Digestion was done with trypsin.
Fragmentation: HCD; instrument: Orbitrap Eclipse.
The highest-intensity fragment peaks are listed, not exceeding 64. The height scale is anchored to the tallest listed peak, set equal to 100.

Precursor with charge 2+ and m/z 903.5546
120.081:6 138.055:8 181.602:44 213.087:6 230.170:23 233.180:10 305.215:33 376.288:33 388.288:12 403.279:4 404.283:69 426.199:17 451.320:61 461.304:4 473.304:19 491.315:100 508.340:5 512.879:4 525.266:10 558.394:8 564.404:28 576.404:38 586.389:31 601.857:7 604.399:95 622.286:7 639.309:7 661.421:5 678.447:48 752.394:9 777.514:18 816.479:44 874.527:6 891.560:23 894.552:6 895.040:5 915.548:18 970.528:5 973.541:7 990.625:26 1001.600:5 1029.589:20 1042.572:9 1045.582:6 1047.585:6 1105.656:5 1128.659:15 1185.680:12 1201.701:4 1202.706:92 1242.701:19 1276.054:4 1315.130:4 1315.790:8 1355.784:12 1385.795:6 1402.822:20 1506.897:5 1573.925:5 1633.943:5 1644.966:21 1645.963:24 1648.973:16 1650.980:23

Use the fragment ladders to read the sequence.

Since the precursor at m/z 903.5546 has charge 2+, its neutral mass is 1805.095 Da.

Take water plus a proton (19.018) as the start and read the y series from the C-terminus:
y1 451.320: +432.302 = K(+304.21)
y2 564.404: +113.084 = L/I
y3 678.447: +114.043 = N
y4 777.514: +99.067 = V
y5 891.560: +114.046 = N
y6 990.625: +99.065 = V
y7 1105.656: +115.031 = D
y8 1202.706: +97.050 = P
y9 1315.790: +113.084 = L/I
y10 1402.822: +87.032 = S
From the last y ion up to MH+: 403.28 = V with the terminal +304.21

We read the b series from the N-terminus, starting from a proton (1.007):
b1 404.283: +403.276 = V with the terminal +304.21
b2 491.315: +87.032 = S
b3 604.399: +113.084 = L/I
b5 816.479: +212.080 = a gap that fits D + P (order open)
b6 915.548: +99.069 = V
b7 1029.589: +114.041 = N
b8 1128.659: +99.070 = V
b9 1242.701: +114.042 = N
b10 1355.784: +113.083 = L/I
End of the b ladder to MH+ - H2O: 432.31 = K(+304.21)

The peptide (tmtpro)-VSIPDVNVNLK(tmtpro) is the match, with a theoretical mass of 1805.091 Da. Note that the steps do not separate L from I.

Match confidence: 0.99
Peak labels: 451.320 y(1), 564.404 y(2), 678.447 y(3), 777.514 y(4), 891.560 y(5), 990.625 y(6), 1105.656 y(7), 1202.706 y(8), 601.857 y(8)++, 1315.790 y(9), 1402.822 y(10), 404.283 b(1), 491.315 b(2), 604.399 b(3), 816.479 b(5), 915.548 b(6), 1029.589 b(7), 1128.659 b(8), 1242.701 b(9), 1355.784 b(10), 661.421 y(3)-NH3, 874.527 y(5)-NH3, 1185.680 y(8)-NH3, 1385.795 y(10)-NH3, 473.304 b(2)-H2O, 586.389 b(3)-H2O, 376.288 a(1), 576.404 a(3), 1001.600 a(7), 894.552 precursor-H2O++, 895.040 precursor-NH3++, 213.087 int. PD, 426.199 int. PDVN, 525.266 int. PDVNV, 639.309 int. PDVNVN, 305.215 intact tag